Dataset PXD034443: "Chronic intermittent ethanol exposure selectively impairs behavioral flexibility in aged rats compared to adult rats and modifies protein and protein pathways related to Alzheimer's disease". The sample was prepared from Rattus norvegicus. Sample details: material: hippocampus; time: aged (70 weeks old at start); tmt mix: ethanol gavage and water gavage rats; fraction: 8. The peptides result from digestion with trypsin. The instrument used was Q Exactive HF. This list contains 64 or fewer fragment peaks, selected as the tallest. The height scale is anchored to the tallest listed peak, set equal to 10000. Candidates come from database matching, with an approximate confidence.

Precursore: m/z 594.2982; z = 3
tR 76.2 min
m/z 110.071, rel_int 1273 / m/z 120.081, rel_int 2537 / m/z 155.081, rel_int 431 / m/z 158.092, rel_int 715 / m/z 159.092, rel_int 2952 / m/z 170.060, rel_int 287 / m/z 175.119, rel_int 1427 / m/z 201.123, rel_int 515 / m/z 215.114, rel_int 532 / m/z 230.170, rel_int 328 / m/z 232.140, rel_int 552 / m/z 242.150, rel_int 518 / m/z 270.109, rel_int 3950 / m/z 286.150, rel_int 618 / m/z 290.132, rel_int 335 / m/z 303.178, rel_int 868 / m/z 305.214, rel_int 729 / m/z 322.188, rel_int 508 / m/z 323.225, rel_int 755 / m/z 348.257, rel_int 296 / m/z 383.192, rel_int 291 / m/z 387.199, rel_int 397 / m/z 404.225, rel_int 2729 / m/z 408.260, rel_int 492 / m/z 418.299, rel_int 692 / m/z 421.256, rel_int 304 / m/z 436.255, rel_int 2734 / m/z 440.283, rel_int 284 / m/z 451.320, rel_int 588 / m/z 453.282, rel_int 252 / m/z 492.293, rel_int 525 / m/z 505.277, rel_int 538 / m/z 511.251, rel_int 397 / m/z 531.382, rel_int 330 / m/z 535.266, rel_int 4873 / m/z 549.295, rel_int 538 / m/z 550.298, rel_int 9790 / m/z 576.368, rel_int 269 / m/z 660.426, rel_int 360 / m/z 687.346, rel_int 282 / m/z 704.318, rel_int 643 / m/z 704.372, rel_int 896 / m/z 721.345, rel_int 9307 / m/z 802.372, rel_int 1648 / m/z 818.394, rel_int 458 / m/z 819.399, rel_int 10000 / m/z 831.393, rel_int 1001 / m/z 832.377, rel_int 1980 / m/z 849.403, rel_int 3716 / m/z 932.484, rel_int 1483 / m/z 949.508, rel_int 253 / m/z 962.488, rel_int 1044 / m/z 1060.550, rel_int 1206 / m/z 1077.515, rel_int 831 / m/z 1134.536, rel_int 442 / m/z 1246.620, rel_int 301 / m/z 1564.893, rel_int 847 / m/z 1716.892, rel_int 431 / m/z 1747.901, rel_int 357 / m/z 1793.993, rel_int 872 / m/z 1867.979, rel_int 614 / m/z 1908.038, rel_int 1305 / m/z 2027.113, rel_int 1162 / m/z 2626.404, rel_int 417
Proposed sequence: (tmtpro)-MNPGDLQWMTAGR (0.99)
Molecular formula: C70[13C]7H122N20[15N]2O22S2
Matched intensity: 79%
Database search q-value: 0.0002
Protein match: Pirin (Pir, Q5M827)
Protein's organism: Rattus norvegicus
Residues the ladder does not order: none
Annotation:
m/z 110.071, rel_int 1273, annotation ? / m/z 120.081, rel_int 2537, annotation ? / m/z 155.081, rel_int 431, annotation int(PG) / m/z 158.092, rel_int 715, annotation y1-NH3 / m/z 159.092, rel_int 2952, annotation imm W / m/z 170.060, rel_int 287, annotation ? / m/z 175.119, rel_int 1427, annotation y1 / m/z 201.123, rel_int 515, annotation ? / m/z 215.114, rel_int 532, annotation y2-NH3 / m/z 230.170, rel_int 328, annotation ? / m/z 232.140, rel_int 552, annotation y2 / m/z 242.150, rel_int 518, annotation int(LQ) / m/z 270.109, rel_int 3950, annotation int(PGD) / m/z 286.150, rel_int 618, annotation y3-NH3 / m/z 290.132, rel_int 335, annotation ? / m/z 303.178, rel_int 868, annotation y3 / m/z 305.214, rel_int 729, annotation whole tag / m/z 322.188, rel_int 508, annotation ? / m/z 323.225, rel_int 755, annotation ? / m/z 348.257, rel_int 296, annotation ? / m/z 383.192, rel_int 291, annotation int(PGDL) / m/z 387.199, rel_int 397, annotation y4-NH3 / m/z 404.225, rel_int 2729, annotation y4 / m/z 408.260, rel_int 492, annotation a1 / m/z 418.299, rel_int 692, annotation ? / m/z 421.256, rel_int 304, annotation ? / m/z 436.255, rel_int 2734, annotation b1 / m/z 440.283, rel_int 284, annotation ? / m/z 451.320, rel_int 588, annotation ? / m/z 453.282, rel_int 252, annotation ? / m/z 492.293, rel_int 525, annotation ? / m/z 505.277, rel_int 538, annotation ? / m/z 511.251, rel_int 397, annotation int(PGDLQ) / m/z 531.382, rel_int 330, annotation ? / m/z 535.266, rel_int 4873, annotation y5 / m/z 549.295, rel_int 538, annotation ? / m/z 550.298, rel_int 9790, annotation b2 / m/z 576.368, rel_int 269, annotation ? / m/z 660.426, rel_int 360, annotation ? / m/z 687.346, rel_int 282, annotation b4-NH3 / m/z 704.318, rel_int 643, annotation y6-NH3 / m/z 704.372, rel_int 896, annotation b4 / m/z 721.345, rel_int 9307, annotation y6 / m/z 802.372, rel_int 1648, annotation b5-NH3 / m/z 818.394, rel_int 458, annotation ? / m/z 819.399, rel_int 10000, annotation b5 / m/z 831.393, rel_int 1001, annotation y7-H2O / m/z 832.377, rel_int 1980, annotation y7-NH3 / m/z 849.403, rel_int 3716, annotation y7 / m/z 932.484, rel_int 1483, annotation b6 / m/z 949.508, rel_int 253, annotation ? / m/z 962.488, rel_int 1044, annotation y8 / m/z 1060.550, rel_int 1206, annotation b7 / m/z 1077.515, rel_int 831, annotation y9 / m/z 1134.536, rel_int 442, annotation y10 / m/z 1246.620, rel_int 301, annotation b8 / m/z 1564.893, rel_int 847, annotation ? / m/z 1716.892, rel_int 431, annotation ? / m/z 1747.901, rel_int 357, annotation ? / m/z 1793.993, rel_int 872, annotation ? / m/z 1867.979, rel_int 614, annotation ? / m/z 1908.038, rel_int 1305, annotation ? / m/z 2027.113, rel_int 1162, annotation ? / m/z 2626.404, rel_int 417, annotation ?